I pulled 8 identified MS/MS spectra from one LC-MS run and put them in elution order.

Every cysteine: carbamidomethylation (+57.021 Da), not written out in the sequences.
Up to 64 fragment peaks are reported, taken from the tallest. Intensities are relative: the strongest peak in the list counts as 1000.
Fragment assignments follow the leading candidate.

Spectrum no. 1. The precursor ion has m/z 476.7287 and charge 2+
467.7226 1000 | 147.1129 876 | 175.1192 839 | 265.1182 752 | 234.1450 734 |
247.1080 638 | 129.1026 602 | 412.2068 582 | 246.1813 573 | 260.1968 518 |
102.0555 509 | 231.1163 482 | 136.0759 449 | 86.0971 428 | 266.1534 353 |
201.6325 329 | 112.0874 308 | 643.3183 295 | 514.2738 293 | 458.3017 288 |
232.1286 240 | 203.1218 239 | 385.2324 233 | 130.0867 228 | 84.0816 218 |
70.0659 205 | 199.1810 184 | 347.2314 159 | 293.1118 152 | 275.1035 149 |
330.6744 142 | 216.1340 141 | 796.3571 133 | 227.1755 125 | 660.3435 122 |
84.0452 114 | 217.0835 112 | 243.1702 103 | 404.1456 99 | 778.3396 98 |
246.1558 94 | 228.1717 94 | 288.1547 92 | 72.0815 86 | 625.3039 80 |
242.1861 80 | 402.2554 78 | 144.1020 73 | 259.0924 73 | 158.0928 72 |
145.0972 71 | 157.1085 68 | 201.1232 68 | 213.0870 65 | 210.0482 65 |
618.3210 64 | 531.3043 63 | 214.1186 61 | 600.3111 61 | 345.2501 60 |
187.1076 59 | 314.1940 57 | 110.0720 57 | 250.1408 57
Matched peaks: immonium E-H2O 84.0452 | a1 102.0555 | immonium R-NH3 112.0874 | immonium Y 136.0759 | y1-H2O 157.1085 | y1-NH3 158.0928 | y1 175.1192 | int EE 259.0924 | a2 265.1182 | y4^2 266.1534 | b2-H2O 275.1035 | b2 293.1118 | y2-NH3 314.1940 | y5^2 330.6744 | y3-NH3 385.2324 | y3 402.2554 | b3-H2O 404.1456 | y6^2 412.2068 | prec-H2O^2 467.7226 | y4-NH3 514.2738 | y4 531.3043 | y5-NH3 643.3183 | y5 660.3435 | b6 778.3396
Best candidate: EYEEARR [0.95]
Monoisotopic mass: 951.4410 Da
Bonds covered: 5 of 6
Protein: Large ribosomal subunit protein eL19 (rpl-19, O02639)
Organism: Caenorhabditis elegans

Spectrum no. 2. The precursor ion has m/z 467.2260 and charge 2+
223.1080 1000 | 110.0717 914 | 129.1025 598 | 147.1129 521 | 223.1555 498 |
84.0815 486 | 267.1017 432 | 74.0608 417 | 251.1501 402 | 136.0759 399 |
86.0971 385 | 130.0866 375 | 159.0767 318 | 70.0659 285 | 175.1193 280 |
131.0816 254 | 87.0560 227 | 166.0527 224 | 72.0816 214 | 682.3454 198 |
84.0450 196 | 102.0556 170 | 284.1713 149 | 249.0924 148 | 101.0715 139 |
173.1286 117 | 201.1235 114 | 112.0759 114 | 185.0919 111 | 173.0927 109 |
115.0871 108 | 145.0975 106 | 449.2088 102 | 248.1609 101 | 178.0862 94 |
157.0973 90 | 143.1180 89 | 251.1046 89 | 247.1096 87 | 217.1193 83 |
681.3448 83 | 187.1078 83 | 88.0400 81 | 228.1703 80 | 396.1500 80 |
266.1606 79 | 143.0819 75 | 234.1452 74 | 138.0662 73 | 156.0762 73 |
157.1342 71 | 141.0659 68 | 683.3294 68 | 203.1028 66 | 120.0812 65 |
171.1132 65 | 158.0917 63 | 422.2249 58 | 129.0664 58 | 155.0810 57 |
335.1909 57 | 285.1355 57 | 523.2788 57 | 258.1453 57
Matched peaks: a1 74.0608 | immonium E-H2O 84.0450 | immonium K-NH3 84.0815 | immonium N 87.0560 | immonium E 102.0556 | immonium H 110.0717 | immonium F 120.0812 | y1-H2O 129.1025 | y1-NH3 130.0866 | a2 131.0816 | b2-H2O 141.0659 | y1 147.1129 | b2 159.0767 | y2-H2O 266.1606 | y2 284.1713
Best candidate: TGNETFHK [0.90]
Monoisotopic mass: 932.4352 Da
Bonds covered: 3 of 7
Protein: Sphingomyelin phosphodiesterase 4 (CELE_R05D11.9, Q95ZR2)
Organism: Caenorhabditis elegans

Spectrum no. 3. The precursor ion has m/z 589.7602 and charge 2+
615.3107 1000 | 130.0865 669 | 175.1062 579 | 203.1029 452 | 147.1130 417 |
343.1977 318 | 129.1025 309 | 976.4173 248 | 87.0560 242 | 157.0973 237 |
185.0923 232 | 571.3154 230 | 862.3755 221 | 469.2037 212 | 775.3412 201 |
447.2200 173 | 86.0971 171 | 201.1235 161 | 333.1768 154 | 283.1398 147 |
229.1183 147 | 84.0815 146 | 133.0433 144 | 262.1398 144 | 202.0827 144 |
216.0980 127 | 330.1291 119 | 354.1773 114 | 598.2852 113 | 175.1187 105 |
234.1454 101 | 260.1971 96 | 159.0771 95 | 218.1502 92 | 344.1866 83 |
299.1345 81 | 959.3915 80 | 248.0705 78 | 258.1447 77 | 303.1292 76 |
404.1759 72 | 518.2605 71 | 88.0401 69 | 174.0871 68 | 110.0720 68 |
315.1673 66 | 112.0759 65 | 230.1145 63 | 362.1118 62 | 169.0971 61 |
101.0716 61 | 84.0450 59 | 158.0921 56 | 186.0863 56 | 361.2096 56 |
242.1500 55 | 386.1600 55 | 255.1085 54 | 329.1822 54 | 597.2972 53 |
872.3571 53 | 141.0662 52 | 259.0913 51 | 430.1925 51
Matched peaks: immonium K-NH3 84.0815 | immonium N 87.0560 | immonium D 88.0401 | y1-H2O 129.1025 | y1-NH3 130.0865 | immonium C(cam) 133.0433 | y1 147.1130 | int AN-CO 158.0921 | int PA 169.0971 | int NS-CO 174.0871 | a2 175.1062 | b2-H2O 185.0923 | int AN 186.0863 | int NS 202.0827 | b2 203.1029 | int TN 216.0980 | int SC 248.0705 | y2 262.1398 | int PAN 283.1398 | b3-H2O 299.1345 | int TNS 303.1292 | y3-H2O 315.1673 | y3 333.1768 | int PANA 354.1773 | int NSC 362.1118 | b4 404.1759 | y4-NH3 430.1925 | y4 447.2200 | int PANAD 469.2037 | y5 518.2605 | y6-H2O 597.2972 | y6-NH3 598.2852 | y6 615.3107 | y7 775.3412 | y8 862.3755 | y9-NH3 959.3915 | y9 976.4173
Best candidate: TTNSCPANADK [0.99]
Monoisotopic mass: 1177.5034 Da
Bonds covered: 9 of 10

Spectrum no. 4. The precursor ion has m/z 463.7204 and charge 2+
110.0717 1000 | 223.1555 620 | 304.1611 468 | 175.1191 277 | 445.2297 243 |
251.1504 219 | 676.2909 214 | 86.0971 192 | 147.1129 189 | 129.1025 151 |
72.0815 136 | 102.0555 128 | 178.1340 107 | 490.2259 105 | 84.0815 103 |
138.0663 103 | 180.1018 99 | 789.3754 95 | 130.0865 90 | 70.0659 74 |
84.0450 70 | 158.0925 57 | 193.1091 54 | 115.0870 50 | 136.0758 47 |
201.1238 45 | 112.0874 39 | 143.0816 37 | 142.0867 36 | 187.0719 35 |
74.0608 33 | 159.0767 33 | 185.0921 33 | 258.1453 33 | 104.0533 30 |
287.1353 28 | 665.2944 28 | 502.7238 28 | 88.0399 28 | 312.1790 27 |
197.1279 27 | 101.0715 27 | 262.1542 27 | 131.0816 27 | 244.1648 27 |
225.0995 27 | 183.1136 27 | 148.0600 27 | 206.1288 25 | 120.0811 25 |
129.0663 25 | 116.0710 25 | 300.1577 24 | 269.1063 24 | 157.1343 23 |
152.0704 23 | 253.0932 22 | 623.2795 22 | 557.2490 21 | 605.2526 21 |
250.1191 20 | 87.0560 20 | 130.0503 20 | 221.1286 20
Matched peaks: immonium E-H2O 84.0450 | immonium L/I 86.0971 | immonium D 88.0399 | immonium E 102.0555 | immonium H 110.0717 | immonium R-NH3 112.0874 | y1-NH3 158.0925 | int AD-CO 159.0767 | y1 175.1191 | int AD 187.0719 | a2 223.1555 | b2 251.1504 | y2-NH3 287.1353 | int IAD 300.1577 | y2 304.1611 | y4 490.2259 | y5 605.2526 | b6 623.2795 | y6 676.2909 | y7 789.3754
Best candidate: HIADADER [0.99]
Monoisotopic mass: 925.4254 Da
Bonds covered: 6 of 7
Protein: Muscle M-line assembly protein unc-89 (unc-89, O01761)
Organism: Caenorhabditis elegans

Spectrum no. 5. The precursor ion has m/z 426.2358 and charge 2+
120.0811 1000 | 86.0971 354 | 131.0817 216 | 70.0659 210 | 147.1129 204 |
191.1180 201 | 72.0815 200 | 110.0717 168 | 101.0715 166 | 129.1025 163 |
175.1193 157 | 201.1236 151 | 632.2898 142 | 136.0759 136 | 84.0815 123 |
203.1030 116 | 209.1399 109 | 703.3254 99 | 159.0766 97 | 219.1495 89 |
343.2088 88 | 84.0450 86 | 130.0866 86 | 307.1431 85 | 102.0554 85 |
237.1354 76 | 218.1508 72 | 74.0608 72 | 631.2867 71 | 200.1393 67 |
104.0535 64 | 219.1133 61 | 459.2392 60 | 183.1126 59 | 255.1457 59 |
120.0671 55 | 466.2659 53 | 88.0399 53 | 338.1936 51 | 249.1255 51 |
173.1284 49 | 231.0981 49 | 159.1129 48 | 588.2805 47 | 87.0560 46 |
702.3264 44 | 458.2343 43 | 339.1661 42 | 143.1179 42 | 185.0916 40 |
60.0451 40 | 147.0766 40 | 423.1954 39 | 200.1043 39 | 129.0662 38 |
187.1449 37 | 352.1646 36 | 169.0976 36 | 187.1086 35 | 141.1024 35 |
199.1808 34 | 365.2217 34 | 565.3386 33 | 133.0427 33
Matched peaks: a1 60.0451 | immonium V 72.0815 | immonium T 74.0608 | immonium Q-NH3 84.0450 | immonium K-NH3 84.0815 | immonium Q 101.0715 | immonium F 120.0811 | y1-H2O 129.1025 | y1-NH3 130.0866 | a2 131.0817 | y1 147.1129 | b2 159.0766 | y2-H2O 200.1393 | y2-NH3 201.1236 | y2 218.1508 | y6-H2O^2 338.1936 | y3 365.2217 | y4 466.2659 | y5 565.3386
Best candidate: SAQVTFAK [0.99]
Monoisotopic mass: 850.4549 Da
Bonds covered: 6 of 7
Protein: ubiquitinyl hydrolase 1 (cyld-1, Q7JMS4)
Organism: Caenorhabditis elegans

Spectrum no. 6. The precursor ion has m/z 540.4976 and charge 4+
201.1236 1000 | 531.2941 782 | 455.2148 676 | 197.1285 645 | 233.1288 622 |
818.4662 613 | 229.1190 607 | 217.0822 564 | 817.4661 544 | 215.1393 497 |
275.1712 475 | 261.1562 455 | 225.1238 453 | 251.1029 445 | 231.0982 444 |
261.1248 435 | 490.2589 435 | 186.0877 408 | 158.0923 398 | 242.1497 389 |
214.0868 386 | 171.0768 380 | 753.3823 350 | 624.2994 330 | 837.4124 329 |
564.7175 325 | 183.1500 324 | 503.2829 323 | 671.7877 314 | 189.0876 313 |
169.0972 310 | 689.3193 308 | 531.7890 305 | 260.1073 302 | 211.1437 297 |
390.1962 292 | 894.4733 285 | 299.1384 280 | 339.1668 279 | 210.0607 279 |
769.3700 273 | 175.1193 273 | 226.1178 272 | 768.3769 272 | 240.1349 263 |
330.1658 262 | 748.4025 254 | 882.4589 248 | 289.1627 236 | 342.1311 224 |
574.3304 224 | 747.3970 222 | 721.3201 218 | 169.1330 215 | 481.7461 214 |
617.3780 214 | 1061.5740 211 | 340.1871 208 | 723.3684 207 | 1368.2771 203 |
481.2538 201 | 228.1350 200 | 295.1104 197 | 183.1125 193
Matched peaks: a2 189.0876 | b2 217.0822 | y2 261.1562 | b3 330.1658 | y9^2 564.7175 | y11^2 671.7877 | y12-CH4SO^2 689.3193 | y12^2 721.3201
Best candidate: TDIQPYVTIHHNCGM[+15.9949]DNK [0.90]
Monoisotopic mass: 2157.9572 Da
Bonds covered: 6 of 17
Protein: Transthyretin-like family protein (ttr-48, Q23378)
Organism: Caenorhabditis elegans

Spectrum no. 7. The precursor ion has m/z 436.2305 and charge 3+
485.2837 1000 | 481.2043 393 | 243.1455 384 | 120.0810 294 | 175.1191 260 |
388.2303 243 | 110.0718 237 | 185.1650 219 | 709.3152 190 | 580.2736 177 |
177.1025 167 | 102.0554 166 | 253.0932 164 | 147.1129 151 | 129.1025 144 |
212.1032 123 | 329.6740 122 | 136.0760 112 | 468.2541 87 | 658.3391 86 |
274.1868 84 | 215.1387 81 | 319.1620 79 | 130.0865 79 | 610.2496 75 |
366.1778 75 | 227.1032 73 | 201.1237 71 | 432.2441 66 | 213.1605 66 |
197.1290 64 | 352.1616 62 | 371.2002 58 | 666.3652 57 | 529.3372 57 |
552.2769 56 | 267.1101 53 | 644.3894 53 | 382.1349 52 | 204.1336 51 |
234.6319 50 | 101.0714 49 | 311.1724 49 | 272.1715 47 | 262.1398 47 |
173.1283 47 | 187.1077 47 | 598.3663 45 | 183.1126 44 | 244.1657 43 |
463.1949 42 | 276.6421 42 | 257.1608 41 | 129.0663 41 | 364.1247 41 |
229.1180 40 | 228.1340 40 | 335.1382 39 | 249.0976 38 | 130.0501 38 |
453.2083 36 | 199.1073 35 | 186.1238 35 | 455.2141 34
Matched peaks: immonium E 102.0554 | immonium H 110.0718 | y1 175.1191 | a2 201.1237 | int PN 212.1032 | b2 229.1180 | y4-NH3^2 234.6319 | y4^2 243.1455 | int EH-H2O 249.0976 | int HD 253.0932 | y2-NH3 257.1608 | int EH 267.1101 | y2 274.1868 | int PNV 311.1724 | int HDV 352.1616 | int EHD-H2O 364.1247 | b3 366.1778 | y3-NH3 371.2002 | int EHD 382.1349 | y3 388.2303 | a4 453.2083 | b4-H2O 463.1949 | y4-NH3 468.2541 | b4 481.2043 | y4 485.2837 | a5 552.2769 | b5 580.2736 | y5 598.3663 | b6 709.3152
Best candidate: VEHDVELPNVR [0.99]
Monoisotopic mass: 1305.6677 Da
Bonds covered: 9 of 10
Protein: Probable dynactin subunit 2 (dnc-2, Q09248)
Organism: Caenorhabditis elegans

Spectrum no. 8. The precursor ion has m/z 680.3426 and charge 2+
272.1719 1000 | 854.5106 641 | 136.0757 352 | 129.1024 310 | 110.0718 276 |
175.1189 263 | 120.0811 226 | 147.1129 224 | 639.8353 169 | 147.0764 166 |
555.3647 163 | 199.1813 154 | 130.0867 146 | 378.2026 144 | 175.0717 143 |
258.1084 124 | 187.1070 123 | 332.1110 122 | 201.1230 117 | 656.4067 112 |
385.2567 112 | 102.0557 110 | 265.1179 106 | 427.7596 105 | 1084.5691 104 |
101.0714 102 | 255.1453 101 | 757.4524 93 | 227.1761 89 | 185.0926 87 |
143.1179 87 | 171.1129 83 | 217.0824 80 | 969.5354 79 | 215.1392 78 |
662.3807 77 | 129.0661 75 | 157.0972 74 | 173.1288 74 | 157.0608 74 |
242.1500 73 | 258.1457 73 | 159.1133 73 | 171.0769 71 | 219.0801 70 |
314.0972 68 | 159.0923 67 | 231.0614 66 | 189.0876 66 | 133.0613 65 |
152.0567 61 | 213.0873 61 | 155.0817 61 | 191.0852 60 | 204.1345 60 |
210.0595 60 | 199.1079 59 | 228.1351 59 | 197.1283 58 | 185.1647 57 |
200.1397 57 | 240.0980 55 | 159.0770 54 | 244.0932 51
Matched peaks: a2 147.0764 | b2-H2O 157.0608 | b2 175.0717 | y1 175.1189 | y2-NH3 255.1453 | b3-H2O 258.1084 | y2 272.1719 | int TDD-H2O 314.0972 | int TDD 332.1110 | y3 385.2567 | y8^2 427.7596 | y5 555.3647 | y6 656.4067 | y7 757.4524 | y8 854.5106 | y9 969.5354 | y10 1084.5691
Best candidate: SSTDDPTTGIIPR [0.99]
Monoisotopic mass: 1358.6678 Da
Bonds covered: 10 of 12
Protein: Kinesin-like protein (bmk-1, G5ECF4)
Organism: Caenorhabditis elegans

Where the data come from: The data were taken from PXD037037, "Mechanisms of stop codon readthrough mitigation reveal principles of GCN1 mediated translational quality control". Species in the dataset: Caenorhabditis elegans and Homo sapiens. Enzyme used for proteolysis: trypsin. Instrument = Q Exactive HF; fragmentation = HCD.